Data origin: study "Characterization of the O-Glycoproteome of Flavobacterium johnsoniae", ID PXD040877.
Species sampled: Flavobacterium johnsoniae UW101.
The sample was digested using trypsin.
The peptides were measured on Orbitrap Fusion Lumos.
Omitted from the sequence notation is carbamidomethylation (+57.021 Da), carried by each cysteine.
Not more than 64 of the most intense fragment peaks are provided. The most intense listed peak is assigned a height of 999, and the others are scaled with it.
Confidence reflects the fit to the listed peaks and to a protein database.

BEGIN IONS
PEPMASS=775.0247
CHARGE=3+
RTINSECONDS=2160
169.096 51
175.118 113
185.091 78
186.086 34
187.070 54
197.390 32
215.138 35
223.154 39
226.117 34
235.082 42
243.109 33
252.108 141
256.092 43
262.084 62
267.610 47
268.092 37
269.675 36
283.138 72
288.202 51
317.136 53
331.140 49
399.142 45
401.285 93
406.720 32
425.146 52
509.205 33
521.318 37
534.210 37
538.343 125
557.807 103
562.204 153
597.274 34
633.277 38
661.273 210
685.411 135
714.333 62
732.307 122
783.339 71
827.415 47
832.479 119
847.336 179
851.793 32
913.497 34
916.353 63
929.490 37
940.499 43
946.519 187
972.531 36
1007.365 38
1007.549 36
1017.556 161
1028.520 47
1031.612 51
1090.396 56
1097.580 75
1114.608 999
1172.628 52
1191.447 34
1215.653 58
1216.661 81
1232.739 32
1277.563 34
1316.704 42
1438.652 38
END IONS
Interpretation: HNM[+15.9949]YVADCTTPANFFHLLR
Reliability: high, 99%
Could also be: nothing close
PTMs: oxidation on M3; Formula: C103H151N29O29S2; Theoretical neutral mass: 2322.0674 Da; Precursor mass error: -6.5 ppm; Intensity explained: 80%; Backbone bonds with an ion: 17 of 18; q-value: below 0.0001; Protein: oxoglutarate dehydrogenase (succinyl-transferring) (kgd, A5FKI2); Organism: Flavobacterium johnsoniae; Measured neutral mass: 2322.052 Da
Fragment annotation:
169.10  internal-PA
175.12  y1
186.09  internal-AN
187.07  internal-AD
235.08  b2-NH3
252.11  b2
262.08  internal-NM[+15.9949]
269.68  y4(2+)
283.14  internal-PAN
288.20  y2
331.14  b5(2+)
399.14  b3
401.29  y3
425.15  internal-NM[+15.9949]Y
521.32  y4-NH3
534.21  a4
538.34  y4
557.81  y9(2+)
562.20  b4
597.27  b5-CH4SO
633.28  a5
661.27  b5
685.41  y5
714.33  internal-PANFFH
732.31  b6
783.34  b7-CH4SO
832.48  y6
847.34  b7
929.49  y7-NH3
946.52  y7
1007.37  b8
1017.56  y8
1090.40  b9-H2O
1097.58  y9-NH3
1114.61  y9
1191.45  b10-H2O
1215.65  y10
1216.66  y10+i
1316.70  y11